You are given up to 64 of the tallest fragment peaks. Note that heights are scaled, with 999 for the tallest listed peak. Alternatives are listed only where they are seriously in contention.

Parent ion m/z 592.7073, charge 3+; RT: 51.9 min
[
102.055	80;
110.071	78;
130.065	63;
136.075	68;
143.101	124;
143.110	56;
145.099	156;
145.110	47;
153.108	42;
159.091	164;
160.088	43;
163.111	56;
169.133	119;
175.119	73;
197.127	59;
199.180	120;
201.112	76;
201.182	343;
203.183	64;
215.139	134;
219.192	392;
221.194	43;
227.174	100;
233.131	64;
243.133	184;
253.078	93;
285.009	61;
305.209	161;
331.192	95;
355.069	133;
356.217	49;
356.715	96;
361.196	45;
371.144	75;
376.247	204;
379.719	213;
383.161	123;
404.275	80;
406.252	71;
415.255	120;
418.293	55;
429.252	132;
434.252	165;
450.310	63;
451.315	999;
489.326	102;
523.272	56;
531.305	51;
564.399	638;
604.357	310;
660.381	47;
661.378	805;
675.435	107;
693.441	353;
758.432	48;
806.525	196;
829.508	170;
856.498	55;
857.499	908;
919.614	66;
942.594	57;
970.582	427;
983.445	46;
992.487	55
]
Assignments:
102.055 imm(E)
169.133 int. PV-CO
197.127 int. PV
199.180 int. LL-CO
215.139 int. LE-CO
227.174 int. LL
243.133 int. LE
305.209 tag ion
356.217 int. LLE
376.247 b1
451.315 y1
489.326 b2
564.399 y2
604.357 b3
661.378 b4
675.435 y3-H2O
693.441 y3
758.432 b5
806.525 y4
829.508 a6
857.499 b6
919.614 y5
970.582 b7
Candidates, best first:
#1 (+304.21)-ALDGPVLLELK(+304.21): 0.99
Modifications: an iTRAQ 8-plex tag on the N-terminus and an iTRAQ 8-plex tag on K11
Formula: C68[13C]14H142N18[15N]2O22
Calculated mass: 1775.1018 Da
Precursor error: -1.0 ppm
Bond coverage: 10 of 10
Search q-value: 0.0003
Species: Penaeus vannamei
Measured neutral mass: 1775.100 Da
Order not fixed by the main ion series: none

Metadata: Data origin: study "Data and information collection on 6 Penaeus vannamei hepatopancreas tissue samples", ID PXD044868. Source species: Penaeus vannamei. Digestion: trypsin. These spectra were measured on Q Exactive HF.